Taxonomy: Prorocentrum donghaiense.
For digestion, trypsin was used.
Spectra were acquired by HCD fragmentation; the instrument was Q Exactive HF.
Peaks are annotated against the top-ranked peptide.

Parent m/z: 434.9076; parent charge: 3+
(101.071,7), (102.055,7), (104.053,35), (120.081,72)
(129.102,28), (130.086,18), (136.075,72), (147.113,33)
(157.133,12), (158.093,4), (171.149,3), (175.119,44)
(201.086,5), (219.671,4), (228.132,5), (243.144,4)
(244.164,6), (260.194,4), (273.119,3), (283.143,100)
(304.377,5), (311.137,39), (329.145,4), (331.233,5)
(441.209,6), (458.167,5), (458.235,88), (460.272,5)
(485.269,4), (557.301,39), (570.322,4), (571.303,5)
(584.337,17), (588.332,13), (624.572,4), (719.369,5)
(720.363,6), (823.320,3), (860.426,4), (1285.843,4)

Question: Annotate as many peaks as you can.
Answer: Imm-Q (101.07), Imm-E (102.06), Imm-M (104.05), y1-H2O (129.10), y1-NH3 (130.09), y1 (147.11), b2 (243.14), y2 (260.19), int. QEA (329.15), y3 (331.23), y4 (460.27), b4 (485.27), y5-H2O (570.32), y5-NH3 (571.30), b5 (584.34), y5 (588.33), y6 (719.37)

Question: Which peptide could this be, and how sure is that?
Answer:
#1 KNIEVMQEAIK | 0.99

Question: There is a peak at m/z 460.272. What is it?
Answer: m/z 460.272: y4, the last 4 residues (EAIK), charge 1+.

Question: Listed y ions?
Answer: y1, y2, y3, y4, y5 and y6.

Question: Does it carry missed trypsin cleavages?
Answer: 1, C-terminal to K1.

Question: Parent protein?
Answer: Nop domain-containing protein (PCOR1329_LOCUS18199, A0ABN9R758, Prorocentrum cordatum), residues 132 to 142.